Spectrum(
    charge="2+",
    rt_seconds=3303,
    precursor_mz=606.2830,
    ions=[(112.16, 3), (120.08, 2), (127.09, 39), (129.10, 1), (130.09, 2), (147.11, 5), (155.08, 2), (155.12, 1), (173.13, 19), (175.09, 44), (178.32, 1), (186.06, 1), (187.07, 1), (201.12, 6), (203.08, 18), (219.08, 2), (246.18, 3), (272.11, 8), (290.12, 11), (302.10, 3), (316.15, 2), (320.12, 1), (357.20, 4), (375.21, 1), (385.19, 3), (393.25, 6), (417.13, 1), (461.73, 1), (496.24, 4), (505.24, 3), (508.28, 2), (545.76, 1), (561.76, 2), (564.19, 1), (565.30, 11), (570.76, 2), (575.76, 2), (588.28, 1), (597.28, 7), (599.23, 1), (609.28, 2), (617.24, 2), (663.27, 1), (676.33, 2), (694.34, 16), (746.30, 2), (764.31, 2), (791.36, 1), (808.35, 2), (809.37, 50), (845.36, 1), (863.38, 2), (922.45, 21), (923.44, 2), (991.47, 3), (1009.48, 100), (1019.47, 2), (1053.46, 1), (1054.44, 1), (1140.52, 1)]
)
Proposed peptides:
#1 AMSLDEGDFVK | 99%
Mods: none
Formula: C52H82N12O19S
Mass error: -2.1 ppm
Backbone bonds with an ion: 10 of 10
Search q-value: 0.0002
Peak identities:
immonium F	120.08
y1-H2O+	129.10
y1-NH3+	130.09
y1+	147.11
int SL-CO	173.13
a2+	175.09
int EG	187.07
int SL	201.12
b2+	203.08
int MS	219.08
y2+	246.18
b3-H2O+	272.11
b3+	290.12
int DEG	302.10
int SLD	316.15
int GDF	320.12
b4-H2O+	385.19
y3+	393.25
int DEGD	417.13
y8++	461.73
y9-H2O++	496.24
y9++	505.24
y4+	508.28
y10-H2O++	561.76
y5+	565.30
y10++	570.76
parent-H2O++	597.28
y6-H2O+	676.33
y6+	694.34
y7-H2O+	791.36
y7+	809.37
y8+	922.45
y9-H2O+	991.47
y9+	1009.48
y10+	1140.52

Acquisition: The study's record names Yarrowia lipolytica and Rhodotorula toruloides. Sample details: strain: IFO0880; material: cells; method: label-free data-dependent acquisition, Orbitrap Fusion Lumos. The digest was prepared with trypsin. MS2 fragmentation method: HCD.